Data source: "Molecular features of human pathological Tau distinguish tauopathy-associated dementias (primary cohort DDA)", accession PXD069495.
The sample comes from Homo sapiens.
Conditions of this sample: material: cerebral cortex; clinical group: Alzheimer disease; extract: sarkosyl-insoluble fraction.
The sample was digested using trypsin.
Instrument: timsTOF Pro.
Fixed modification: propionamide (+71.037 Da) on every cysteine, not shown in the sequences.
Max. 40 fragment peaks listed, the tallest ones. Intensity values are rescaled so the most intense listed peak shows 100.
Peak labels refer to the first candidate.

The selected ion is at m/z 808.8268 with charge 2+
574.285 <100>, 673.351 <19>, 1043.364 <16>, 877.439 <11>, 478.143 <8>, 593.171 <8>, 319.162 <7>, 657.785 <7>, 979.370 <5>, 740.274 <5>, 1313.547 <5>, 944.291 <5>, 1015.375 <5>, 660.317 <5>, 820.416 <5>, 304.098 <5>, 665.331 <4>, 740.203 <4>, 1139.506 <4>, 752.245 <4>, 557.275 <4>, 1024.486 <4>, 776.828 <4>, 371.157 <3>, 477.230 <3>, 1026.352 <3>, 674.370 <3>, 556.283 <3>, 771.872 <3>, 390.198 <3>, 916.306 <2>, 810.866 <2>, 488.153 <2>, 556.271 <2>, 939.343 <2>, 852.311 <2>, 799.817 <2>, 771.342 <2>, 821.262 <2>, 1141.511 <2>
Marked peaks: 304.098 -> b2 | 319.162 -> y3 | 371.157 -> int PSAD | 390.198 -> y4 | 477.230 -> y5 | 478.143 -> b3 | 556.271 -> y6-H2O | 574.285 -> y6 | 593.171 -> b4 | 673.351 -> y7 | 740.203 -> b5 | 776.828 -> precursor-CH4SO 2+ | 799.817 -> precursor-H2O 2+ | 820.416 -> y8 | 877.439 -> y9 | 916.306 -> a7 | 944.291 -> b7 | 979.370 -> b8-CH4SO | 1015.375 -> a8 | 1024.486 -> y10 | 1043.364 -> b8 | 1139.506 -> y11 | 1313.547 -> y12
Suggested sequence: CECDM(ox)GFVPSADGK (prob. 0.99)
Modifications: oxidation on M5
Formula: C65H101N17O25S3
Error: +4.6 ppm
Share of listed intensity explained: 81%
Bond coverage: 10 of 13
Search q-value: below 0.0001
From protein: Fibrillin-1 (FBN1, P35555)
Location: 1429-1442
Taxon: Homo sapiens
Order not fixed by the main ion series: C1-E2, D12-K14